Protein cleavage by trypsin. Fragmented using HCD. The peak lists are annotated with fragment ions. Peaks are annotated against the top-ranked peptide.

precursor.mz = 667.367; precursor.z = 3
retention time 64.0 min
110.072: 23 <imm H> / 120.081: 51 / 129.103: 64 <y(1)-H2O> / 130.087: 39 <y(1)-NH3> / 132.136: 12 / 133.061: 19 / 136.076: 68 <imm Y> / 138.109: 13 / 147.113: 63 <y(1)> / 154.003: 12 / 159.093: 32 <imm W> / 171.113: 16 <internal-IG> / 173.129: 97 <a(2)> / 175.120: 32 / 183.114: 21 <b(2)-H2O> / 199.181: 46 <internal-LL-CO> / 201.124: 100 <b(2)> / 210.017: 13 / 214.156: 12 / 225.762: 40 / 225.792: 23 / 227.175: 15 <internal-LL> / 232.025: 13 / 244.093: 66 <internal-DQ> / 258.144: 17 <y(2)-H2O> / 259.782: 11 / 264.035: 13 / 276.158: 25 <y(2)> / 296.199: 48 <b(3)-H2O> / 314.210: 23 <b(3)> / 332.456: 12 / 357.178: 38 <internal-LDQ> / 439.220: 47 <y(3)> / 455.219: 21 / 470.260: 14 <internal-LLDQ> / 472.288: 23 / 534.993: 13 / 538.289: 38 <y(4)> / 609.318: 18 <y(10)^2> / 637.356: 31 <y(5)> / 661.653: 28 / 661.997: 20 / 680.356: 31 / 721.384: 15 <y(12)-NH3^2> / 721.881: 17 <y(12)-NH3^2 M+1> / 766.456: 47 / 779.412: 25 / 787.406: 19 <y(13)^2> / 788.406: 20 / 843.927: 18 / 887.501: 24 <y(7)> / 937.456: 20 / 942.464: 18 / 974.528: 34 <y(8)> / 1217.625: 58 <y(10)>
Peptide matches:
1) LSLLDQIGWSHLVVYEK 99%
Calculated mass: 1999.0779 Da
Share of listed intensity explained: 67%
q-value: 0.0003
Measured neutral mass: 1999.079 Da